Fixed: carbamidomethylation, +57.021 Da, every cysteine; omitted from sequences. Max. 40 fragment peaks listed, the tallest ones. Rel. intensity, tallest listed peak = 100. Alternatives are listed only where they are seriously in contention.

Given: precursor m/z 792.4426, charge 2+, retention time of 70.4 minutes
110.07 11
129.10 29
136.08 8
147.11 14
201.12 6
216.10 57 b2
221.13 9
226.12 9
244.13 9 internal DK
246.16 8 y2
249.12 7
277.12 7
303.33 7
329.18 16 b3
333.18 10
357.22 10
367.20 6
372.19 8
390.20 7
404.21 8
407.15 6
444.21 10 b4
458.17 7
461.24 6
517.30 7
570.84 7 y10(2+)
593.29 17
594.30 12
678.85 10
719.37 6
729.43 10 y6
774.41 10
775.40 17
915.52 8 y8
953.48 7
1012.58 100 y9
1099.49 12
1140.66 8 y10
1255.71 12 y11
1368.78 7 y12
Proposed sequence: SQLDKPSVLLQEAR
Est. probability: 99%
PTMs: none
Mass error: +1.8 ppm

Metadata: Proteins were subjected to digestion with trypsin. Fragmentation | HCD.